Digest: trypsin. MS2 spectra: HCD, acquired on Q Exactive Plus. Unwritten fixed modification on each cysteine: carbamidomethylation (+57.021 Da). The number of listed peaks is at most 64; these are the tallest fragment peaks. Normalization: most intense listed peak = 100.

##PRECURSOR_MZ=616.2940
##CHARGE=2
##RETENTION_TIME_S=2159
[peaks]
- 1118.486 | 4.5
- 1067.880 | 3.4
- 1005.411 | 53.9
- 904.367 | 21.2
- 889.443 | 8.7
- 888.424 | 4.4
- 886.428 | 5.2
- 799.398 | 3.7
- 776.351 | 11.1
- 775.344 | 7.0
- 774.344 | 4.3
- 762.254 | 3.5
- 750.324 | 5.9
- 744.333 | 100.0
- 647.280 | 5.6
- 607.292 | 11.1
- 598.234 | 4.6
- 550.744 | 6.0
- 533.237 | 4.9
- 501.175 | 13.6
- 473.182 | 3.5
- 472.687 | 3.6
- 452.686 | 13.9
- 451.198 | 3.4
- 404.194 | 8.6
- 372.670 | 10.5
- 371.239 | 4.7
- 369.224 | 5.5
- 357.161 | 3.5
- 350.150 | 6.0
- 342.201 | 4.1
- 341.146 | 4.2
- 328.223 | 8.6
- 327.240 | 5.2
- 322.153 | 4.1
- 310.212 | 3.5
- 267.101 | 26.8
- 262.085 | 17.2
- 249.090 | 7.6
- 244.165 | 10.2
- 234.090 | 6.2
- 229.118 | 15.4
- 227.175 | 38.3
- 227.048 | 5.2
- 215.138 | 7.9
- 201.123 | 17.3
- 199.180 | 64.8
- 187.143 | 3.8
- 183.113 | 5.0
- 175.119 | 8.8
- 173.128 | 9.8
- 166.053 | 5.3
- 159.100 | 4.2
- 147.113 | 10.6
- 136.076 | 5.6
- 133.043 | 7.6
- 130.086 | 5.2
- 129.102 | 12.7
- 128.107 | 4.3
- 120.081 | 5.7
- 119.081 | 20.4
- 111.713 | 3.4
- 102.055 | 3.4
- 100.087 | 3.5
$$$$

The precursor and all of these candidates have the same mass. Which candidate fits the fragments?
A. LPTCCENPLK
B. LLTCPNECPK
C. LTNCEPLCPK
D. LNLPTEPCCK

LLTCPNECPK, choice B. The b and y ions that match come to 2 for A, 13 for B, 5 for C and 2 for D.

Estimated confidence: 0.99
Annotation: 147.113 [y1 +K]; 244.165 [y2 +P]; 404.194 [y3 +C]; 533.237 [y4 +E]; 647.280 [y5 +N]; 744.333 [y6 +P]; 372.670 [y6++]; 904.367 [y7 +C]; 452.686 [y7++]; 1005.411 [y8 +T]; 1118.486 [y9 +L]; 227.175 [b2 +LL]; 328.223 [b3 +T]; 129.102 [y1-H2O]; 130.086 [y1-NH3]; 550.744 [y9-H2O++]; 310.212 [b3-H2O]; 199.180 [a2]; 607.292 [p-H2O++]; 187.143 [internal-LT-CO]; 215.138 [internal-LT]; 234.090 [internal-TC-CO]; 262.085 [internal-TC]; 341.146 [internal-PNE]; 473.182 [internal-TCPN]; 501.175 [internal-CPNE]; 102.055 [immonium E]; 133.043 [immonium C(cam)]